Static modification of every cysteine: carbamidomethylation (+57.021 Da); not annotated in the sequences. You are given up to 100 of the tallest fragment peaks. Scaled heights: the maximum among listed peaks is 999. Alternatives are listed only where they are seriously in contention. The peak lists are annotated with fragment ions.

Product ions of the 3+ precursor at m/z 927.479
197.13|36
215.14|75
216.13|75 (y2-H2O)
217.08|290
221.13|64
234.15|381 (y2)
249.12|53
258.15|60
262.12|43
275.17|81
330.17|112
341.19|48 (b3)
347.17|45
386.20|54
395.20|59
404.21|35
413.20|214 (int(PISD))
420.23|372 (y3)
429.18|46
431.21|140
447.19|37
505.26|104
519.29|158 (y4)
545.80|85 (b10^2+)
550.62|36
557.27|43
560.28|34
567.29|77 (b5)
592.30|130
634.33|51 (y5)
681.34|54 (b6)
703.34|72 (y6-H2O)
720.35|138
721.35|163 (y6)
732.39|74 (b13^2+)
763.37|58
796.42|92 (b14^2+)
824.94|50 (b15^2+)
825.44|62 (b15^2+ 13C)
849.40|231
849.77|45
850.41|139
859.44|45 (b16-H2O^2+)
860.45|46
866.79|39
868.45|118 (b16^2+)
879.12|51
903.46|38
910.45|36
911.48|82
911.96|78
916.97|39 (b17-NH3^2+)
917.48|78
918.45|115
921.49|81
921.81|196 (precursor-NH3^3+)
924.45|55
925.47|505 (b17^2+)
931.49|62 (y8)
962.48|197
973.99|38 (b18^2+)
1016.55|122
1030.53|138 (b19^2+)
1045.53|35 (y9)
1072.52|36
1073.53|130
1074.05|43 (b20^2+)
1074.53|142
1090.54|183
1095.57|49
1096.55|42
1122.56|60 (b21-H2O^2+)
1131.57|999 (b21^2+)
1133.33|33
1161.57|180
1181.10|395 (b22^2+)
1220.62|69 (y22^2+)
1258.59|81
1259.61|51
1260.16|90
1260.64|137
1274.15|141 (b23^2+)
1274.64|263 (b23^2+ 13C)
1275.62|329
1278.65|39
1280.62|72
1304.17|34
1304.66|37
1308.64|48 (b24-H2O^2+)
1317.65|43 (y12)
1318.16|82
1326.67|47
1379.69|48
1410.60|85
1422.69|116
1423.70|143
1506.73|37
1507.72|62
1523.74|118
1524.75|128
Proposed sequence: SPRPENPGVRPLYQGSNPISDVWSK [99%]
Modifications: none
Molecular formula: C123H190N36O38
Calculated monoisotopic mass: 2779.4042 Da
Matched intensity: 48%
Cleavages seen: 15 of 24
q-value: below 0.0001
Neutral mass: 2779.415 Da
Residues whose order the peaks leave open: S1-R3, P4-E5, P7-R10, P11-Y13, S24-K25
Another precursor seems to contribute: SEITFNAQLEQSTEQK (2+), giving 217.08 -> b2, 275.17 -> y2, 330.17 -> b3, 404.21 -> y3, 431.21 -> b4, 505.26 -> y4, 592.30 -> y5, 720.35 -> y6, 849.40 -> y7, 962.48 -> y8, 1090.54 -> y9, 1161.57 -> y10, 1275.62 -> y11, 1422.69 -> y12, 1523.74 -> y13

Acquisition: Protease: trypsin. These are HCD spectra.